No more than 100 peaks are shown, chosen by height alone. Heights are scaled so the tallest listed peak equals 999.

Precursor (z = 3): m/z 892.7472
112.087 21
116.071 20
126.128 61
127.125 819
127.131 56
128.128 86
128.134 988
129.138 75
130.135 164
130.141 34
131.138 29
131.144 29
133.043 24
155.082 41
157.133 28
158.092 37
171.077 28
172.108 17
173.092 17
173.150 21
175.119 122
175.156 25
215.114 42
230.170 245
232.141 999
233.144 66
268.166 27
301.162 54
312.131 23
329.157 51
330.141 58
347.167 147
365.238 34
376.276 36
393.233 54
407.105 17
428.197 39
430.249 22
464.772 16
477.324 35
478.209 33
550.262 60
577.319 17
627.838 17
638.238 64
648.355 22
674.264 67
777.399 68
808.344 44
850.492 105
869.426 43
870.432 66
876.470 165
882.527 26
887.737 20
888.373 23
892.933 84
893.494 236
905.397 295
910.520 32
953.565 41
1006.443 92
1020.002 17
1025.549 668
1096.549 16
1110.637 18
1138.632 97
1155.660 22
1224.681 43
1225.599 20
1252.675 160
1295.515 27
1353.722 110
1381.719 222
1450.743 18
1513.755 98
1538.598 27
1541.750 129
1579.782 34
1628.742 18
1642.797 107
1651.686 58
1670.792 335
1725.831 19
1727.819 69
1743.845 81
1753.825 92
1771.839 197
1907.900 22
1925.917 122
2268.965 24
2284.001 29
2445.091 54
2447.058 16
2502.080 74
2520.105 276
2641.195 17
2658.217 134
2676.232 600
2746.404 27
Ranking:
- [TMT6plex]-YC[Carbamidomethyl]K[TMT6plex]DINEC[Carbamidomethyl]ETPGIC[Carbamidomethyl]MN[Deamidated]GR [almost certain, 99%]
Mods: a TMT 6/10/11-plex tag on the N-terminus, carbamidomethylation on C2, a TMT 6/10/11-plex tag on K3, carbamidomethylation on C8, carbamidomethylation on C14 and deamidation on N16
Elemental formula: C104[13C]8H180N28[15N]2O37S4
Calculated monoisotopic mass: 2675.2218 Da
Backbone bonds with an ion: 16 of 17
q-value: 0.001
Source protein: Fibrillin-1 (FBN1, P35555)
Organism: Homo sapiens
Order taken from the database: C2-K3
Peaks accounted for: 175.12 -> y1, 232.14 -> y2, 347.17 -> y3, 478.21 -> y4, 638.24 -> y5, 808.34 -> y7, 905.40 -> y8, 1006.44 -> y9, 1295.52 -> y11, 1538.60 -> y13, 1651.69 -> y14, 2284.00 -> y17, 393.23 -> b1, 910.52 -> b3, 1025.55 -> b4, 1138.63 -> b5, 1252.68 -> b6, 1381.72 -> b7, 1541.75 -> b8, 1670.79 -> b9, 1771.84 -> b10, 1925.92 -> b12, 1020.00 -> b13^2, 2445.09 -> b16, 158.09 -> y1-NH3, 215.11 -> y2-NH3, 329.16 -> y3-H2O, 330.14 -> y3-NH3, 888.37 -> y8-NH3, 1753.83 -> b10-H2O, 1907.90 -> b12-H2O, 365.24 -> a1, 882.53 -> a3, 1110.64 -> a5, 1224.68 -> a6, 1353.72 -> a7, 1513.76 -> a8, 1642.80 -> a9, 1743.85 -> a10, 2676.23 -> precursor, 155.08 -> int. PG, 268.17 -> int. PGI, 407.11 -> int. C[Carbamidomethyl]MN[Deamidated], 428.20 -> int. PGIC[Carbamidomethyl], 674.26 -> int. PGIC[Carbamidomethyl]MN[Deamidated], 112.09 -> imm. R-NH3, 133.04 -> imm. C(cam), 230.17 -> cleaved tag, 126.13 -> tag reporter, 127.13 -> tag reporter, 127.13 -> tag reporter, 128.13 -> tag reporter, 128.13 -> tag reporter, 129.14 -> tag reporter, 130.14 -> tag reporter, 130.14 -> tag reporter, 131.14 -> tag reporter, 131.14 -> tag reporter, 233.14 -> y2 13C

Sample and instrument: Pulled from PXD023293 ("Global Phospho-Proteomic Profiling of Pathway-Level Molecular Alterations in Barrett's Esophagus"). The sample was sourced from Homo sapiens. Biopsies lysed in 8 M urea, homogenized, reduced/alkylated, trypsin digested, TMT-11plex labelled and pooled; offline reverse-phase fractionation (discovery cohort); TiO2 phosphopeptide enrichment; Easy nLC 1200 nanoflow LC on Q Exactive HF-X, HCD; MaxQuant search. Experimental condition: material: esophageal biopsy; multiplexed: Barrett's esophagus, paired adjacent normal and non-Barrett's control biopsies. Enzyme used for proteolysis: trypsin. Source instrument: Q Exactive HF-X. Fragments with a clear isotope pattern were recalculated as singly charged ions.